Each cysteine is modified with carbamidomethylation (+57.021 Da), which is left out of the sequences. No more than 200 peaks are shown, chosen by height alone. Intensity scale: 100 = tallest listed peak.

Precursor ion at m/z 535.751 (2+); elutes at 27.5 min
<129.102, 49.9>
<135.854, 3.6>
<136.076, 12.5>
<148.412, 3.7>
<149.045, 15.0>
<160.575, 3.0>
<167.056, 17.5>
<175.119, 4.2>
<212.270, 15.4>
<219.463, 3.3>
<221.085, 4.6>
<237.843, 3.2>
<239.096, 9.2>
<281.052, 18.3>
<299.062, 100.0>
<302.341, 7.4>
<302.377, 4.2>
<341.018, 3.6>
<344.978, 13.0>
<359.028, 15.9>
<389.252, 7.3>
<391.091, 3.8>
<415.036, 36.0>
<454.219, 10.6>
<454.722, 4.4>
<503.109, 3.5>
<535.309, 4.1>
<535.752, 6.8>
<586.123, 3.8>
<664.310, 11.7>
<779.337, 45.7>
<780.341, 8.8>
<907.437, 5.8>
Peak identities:
- 175.119: y1 +R
- 389.252: y3 +IT
- 664.310: y5 +CD
- 779.337: y6 +D
- 907.437: y7 +K
- 454.219: y7(2+)
- 535.752: p(2+)
- 391.091: internal DCD
- 136.076: immonium Y
- 454.722: y7(2+)+i
- 780.341: y6+i
Possible peptides:
  YKDCDITR - secure, 99%
Mods: only the fixed ones; Matched intensity: 26%; Cleavages seen: 5 of 7; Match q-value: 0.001; Taxon: Saccharomyces cerevisiae; Observed mass: 1069.487 Da

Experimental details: Sample origin: Saccharomyces cerevisiae. The sample: material: isolated mitochondria; extract: digitonin-solubilised protein complexes, blue native gel slice; fraction: gel slice 113. Cleaved with trypsin. Which instrument? Orbitrap Exploris 480.